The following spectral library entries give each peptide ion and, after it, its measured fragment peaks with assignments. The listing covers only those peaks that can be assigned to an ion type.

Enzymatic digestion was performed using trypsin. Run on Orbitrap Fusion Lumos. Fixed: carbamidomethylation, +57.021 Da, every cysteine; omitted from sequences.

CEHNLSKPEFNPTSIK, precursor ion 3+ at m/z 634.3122
1. 110.071 16% H immonium
2. 120.080 4% F immonium
3. 129.102 48% y1-18
4. 130.086 16% y1-17
5. 133.042 5% a1
6. 147.113 21% y1
7. 171.112 3% int(PT-28)
8. 199.107 12% int(PT)
9. 216.134 10% int(SK)
10. 227.102 13% int(PE)
11. 228.135 3% int(NL)
12. 252.108 10% int(HN)
13. 260.197 6% y2
14. 262.086 8% a2
15. 290.079 5% b2
16. 347.230 9% y3
17. 365.192 4% int(HNL)
18. 374.171 5% int(PEF)
19. 409.131 5% b3-18
20. 427.139 18% b3
21. 452.225 3% int(HNLS)
22. 488.213 10% int(PEFN)
23. 524.159 4% b4-17
24. 541.180 25% b4
25. 545.330 25% y5
26. 621.777 3% b10^2+
27. 626.267 6% a5
28. 628.307 5% prec-18^3+
29. 637.244 4% b5-17
30. 654.266 24% b5
31. 659.374 10% y6
32. 670.290 6% b11-17^2+
33. 723.291 10% b6-18
34. 724.281 7% b6-17
35. 737.903 6% y13^2+
36. 741.297 19% b6
37. 806.436 38% y7
38. 869.399 10% b7
39. 935.482 21% y8
40. 1032.535 100% y9
41. 1247.667 3% y11
42. 1356.604 10% b11
43. 1611.843 16% y14
44. 1623.723 7% b14-18
45. 1900.916 71% prec
Estimated probability: 99%

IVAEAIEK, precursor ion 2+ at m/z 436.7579
1. 129.102 12% y1-18
2. 130.086 7% y1-17
3. 147.113 12% y1
4. 157.134 5% int(AI-28)
5. 173.091 5% int(AE-28)
6. 185.126 7% int(AI)
7. 185.165 86% a2
8. 201.086 17% int(AE)
9. 213.160 19% b2
10. 258.145 23% y2-18
11. 272.124 43% int(AEA)
12. 276.155 20% y2
13. 314.171 5% int(EAI)
14. 371.192 10% int(VAEA)
15. 385.207 8% int(AEAI)
16. 389.241 8% y3
17. 460.276 19% y4
18. 589.320 8% y5
19. 660.354 100% y6
20. 759.419 25% y7
Estimated probability: 99%